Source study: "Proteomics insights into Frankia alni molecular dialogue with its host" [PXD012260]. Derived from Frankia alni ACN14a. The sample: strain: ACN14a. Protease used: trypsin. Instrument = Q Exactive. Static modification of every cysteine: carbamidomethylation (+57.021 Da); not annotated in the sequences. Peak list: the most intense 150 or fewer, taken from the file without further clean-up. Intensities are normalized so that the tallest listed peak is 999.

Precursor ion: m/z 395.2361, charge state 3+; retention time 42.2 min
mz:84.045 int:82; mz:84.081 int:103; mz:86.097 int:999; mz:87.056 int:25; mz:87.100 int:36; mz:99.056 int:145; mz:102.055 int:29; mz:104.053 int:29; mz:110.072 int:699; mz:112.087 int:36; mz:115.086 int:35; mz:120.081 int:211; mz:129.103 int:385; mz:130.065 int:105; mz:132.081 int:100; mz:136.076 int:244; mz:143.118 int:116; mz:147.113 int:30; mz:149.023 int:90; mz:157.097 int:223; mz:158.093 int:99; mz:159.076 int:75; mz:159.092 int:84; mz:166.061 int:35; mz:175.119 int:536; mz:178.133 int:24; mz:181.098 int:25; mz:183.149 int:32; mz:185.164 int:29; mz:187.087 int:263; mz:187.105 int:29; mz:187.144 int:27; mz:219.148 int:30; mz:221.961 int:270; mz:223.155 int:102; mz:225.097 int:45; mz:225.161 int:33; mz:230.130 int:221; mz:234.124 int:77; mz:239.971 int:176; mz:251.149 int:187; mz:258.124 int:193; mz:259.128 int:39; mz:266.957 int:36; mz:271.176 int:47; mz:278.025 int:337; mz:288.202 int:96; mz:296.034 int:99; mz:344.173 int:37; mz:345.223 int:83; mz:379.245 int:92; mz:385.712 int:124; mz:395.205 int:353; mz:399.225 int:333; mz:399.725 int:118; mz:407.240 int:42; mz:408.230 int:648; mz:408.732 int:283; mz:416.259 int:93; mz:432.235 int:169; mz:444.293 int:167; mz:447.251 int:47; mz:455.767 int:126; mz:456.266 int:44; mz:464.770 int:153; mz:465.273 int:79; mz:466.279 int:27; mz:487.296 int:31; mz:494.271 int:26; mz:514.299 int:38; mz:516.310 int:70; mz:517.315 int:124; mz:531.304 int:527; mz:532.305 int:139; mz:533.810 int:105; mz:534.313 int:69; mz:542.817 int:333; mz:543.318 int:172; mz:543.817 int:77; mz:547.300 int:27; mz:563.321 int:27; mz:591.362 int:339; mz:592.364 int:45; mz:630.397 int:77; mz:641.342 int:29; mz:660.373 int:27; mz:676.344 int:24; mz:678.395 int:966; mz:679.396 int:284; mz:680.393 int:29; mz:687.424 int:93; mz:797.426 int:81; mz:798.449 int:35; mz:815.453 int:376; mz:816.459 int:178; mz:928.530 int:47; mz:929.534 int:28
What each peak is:
175.119: y1
288.202: y2
444.293: y4
591.362: y5
678.395: y6
815.453: y7
408.230: y7²⁺
928.530: y8
464.770: y8²⁺
514.299: y9²⁺
542.817: y10²⁺
157.097: b2
797.426: b8
399.225: b8²⁺
158.093: y1-NH3
271.176: y2-NH3
660.373: y6-H2O
455.767: y8-H2O²⁺
533.810: y10-H2O²⁺
129.103: a2
223.155: LH-CO internal
225.097: HS internal
251.149: LH internal
407.240: GVLH internal
86.097: Imm-L/I
110.072: Imm-H
112.087: Imm-R-NH3
120.081: Imm-F
87.100: Imm-L/I 13C
399.725: b8²⁺ 13C
408.732: y7²⁺ 13C
456.266: y8-H2O²⁺ 13C
465.273: y8²⁺ 13C
534.313: y10-H2O²⁺ 13C
543.318: y10²⁺ 13C
543.817: y10²⁺ 13C2
592.364: y5 13C
679.396: y6 13C
680.393: y6 13C2
816.459: y7 13C
929.534: y8 13C
Best hit: VGVLHSFGVLR
Probability: 0.99
PTMs: none; Formula: C55H90N16O13; Cleavages seen: 10 of 10; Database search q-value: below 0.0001; Taxon: Frankia alni